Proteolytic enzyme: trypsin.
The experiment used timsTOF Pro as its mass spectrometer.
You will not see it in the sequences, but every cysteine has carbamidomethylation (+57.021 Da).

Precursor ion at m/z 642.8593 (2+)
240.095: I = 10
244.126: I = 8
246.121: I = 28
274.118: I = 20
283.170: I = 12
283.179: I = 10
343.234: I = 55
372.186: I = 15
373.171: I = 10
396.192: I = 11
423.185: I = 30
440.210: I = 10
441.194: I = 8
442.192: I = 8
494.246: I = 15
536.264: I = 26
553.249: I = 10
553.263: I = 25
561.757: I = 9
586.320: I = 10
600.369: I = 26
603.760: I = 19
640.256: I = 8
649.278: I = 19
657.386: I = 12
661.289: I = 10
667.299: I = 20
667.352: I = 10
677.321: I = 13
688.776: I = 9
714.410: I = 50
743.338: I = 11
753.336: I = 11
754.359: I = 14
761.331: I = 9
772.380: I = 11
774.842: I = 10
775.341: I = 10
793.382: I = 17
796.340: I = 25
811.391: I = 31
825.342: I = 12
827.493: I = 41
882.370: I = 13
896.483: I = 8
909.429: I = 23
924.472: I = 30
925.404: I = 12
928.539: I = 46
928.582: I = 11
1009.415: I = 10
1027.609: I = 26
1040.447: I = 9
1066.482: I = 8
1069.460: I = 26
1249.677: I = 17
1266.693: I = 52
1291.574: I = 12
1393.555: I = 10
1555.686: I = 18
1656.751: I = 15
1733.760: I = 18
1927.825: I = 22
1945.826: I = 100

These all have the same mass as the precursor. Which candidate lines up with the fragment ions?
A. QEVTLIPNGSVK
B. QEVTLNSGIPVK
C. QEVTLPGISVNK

Choose B, QEVTLNSGIPVK.

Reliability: 0.99
Peak identities:
343.23 y3
600.37 y6
714.41 y7
827.49 y8
928.54 y9
1027.61 y10
772.38 b7
240.10 b2-H2O
440.21 b4-H2O
441.19 b4-NH3
811.39 b8-H2O
924.47 b9-H2O
372.19 int(LNSG)